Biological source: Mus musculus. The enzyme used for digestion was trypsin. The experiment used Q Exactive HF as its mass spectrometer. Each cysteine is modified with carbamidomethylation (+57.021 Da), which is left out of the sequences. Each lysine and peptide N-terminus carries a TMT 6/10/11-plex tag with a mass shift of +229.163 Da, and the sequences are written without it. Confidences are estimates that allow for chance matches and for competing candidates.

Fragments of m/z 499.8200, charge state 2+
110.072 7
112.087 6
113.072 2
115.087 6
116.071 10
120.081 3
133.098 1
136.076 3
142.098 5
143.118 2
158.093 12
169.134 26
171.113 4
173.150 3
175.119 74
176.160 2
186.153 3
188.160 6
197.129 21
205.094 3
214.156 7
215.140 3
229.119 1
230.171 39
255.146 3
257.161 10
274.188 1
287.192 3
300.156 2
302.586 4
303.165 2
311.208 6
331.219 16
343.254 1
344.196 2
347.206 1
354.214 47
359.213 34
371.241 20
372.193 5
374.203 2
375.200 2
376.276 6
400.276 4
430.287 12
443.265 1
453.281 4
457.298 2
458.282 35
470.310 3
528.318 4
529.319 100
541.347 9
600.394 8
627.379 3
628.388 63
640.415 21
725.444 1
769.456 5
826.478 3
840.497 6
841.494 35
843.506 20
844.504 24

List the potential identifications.
EVAVPVR
ID confidence: probable, 90%
Other possibilities: none close

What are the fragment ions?
175.119: y1 | 274.188: y2 | 371.241: y3 | 470.310: y4 | 541.347: y5 | 640.415: y6 | 359.213: b1 | 458.282: b2 | 529.319: b3 | 628.388: b4 | 725.444: b5 | 158.093: y1-17 | 257.161: y2-17 | 354.214: y3-17 | 453.281: y4-17 | 331.219: a1 | 430.287: a2 | 600.394: a4 | 143.118: internal VA-28 | 169.134: internal VP-28 | 171.113: internal VA | 197.129: internal VP | 112.087: Imm-R-17 | 230.171: tag ion

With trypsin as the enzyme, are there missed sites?
No missed sites.

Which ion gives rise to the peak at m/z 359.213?
Identity of m/z 359.213: b1 - the first residue (E), charge 1+.

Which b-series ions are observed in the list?
b1, b2, b3, b4 and b5.